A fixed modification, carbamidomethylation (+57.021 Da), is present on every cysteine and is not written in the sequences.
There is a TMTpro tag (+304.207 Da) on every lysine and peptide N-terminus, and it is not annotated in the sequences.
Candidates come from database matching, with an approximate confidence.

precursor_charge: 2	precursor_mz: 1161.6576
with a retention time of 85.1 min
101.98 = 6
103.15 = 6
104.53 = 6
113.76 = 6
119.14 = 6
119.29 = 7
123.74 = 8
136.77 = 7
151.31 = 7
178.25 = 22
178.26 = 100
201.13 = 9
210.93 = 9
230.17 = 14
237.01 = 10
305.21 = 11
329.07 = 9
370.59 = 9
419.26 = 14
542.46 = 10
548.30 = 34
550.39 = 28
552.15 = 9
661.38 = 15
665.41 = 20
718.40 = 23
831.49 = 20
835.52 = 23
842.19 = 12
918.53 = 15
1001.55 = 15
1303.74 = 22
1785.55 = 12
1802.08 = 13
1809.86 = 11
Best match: NELGISTPEELGLDKV (99%)
Modified residues: only the fixed ones; Elemental formula: C90[13C]14H174N20[15N]4O34; Error: +1.3 ppm; Explained intensity: 44%; Precursor neutral mass: 2321.301 Da; Termini: one end was not made by the enzyme
Peak identities: 305.21 whole tag, 419.26 b1, 548.30 b2, 550.39 y2, 661.38 b3, 665.41 y3, 718.40 b4, 831.49 b5, 835.52 y5, 918.53 b6, 1001.55 b7-H2O, 1303.74 y9

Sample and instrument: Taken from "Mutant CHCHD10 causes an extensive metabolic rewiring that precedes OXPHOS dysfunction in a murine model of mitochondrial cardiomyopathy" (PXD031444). Sample from Mus musculus. The sample: material: heart. The peptides come from proteins digested with trypsin. The mass spectrometer used was Orbitrap Fusion Lumos, with HCD as the fragmentation method.